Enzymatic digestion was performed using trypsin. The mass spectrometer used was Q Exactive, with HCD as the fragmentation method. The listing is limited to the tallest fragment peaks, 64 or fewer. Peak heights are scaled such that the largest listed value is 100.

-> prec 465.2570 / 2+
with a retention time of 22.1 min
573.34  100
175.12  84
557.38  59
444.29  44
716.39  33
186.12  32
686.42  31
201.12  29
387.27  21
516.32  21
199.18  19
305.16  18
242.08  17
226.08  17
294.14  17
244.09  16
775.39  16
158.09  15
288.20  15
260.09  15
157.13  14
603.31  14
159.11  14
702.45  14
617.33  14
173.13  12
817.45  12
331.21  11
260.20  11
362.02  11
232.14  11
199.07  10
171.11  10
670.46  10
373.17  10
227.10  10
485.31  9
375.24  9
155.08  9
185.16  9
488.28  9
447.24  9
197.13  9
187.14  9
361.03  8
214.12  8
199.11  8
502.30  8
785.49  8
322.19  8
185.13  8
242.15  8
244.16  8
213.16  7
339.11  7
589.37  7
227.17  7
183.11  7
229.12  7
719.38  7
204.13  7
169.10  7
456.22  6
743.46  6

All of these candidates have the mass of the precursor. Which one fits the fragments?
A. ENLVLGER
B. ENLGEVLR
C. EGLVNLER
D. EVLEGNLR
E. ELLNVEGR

B fits best.

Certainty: 99%
Peaks accounted for: 573.34 [y5], 175.12 [y1], 686.42 [y6], 387.27 [y3], 516.32 [y4], 226.08 [b2-H2O], 244.09 [b2], 158.09 [y1-NH3], 288.20 [y2]
Likely interfering peptide: GSDIIIVGR (2+, m/z 465.27): 232.14 [y2], 260.09 [b3], 331.21 [y3], 373.17 [b4], 444.29 [y4], 557.38 [y5], 670.46 [y6], 785.49 [y7]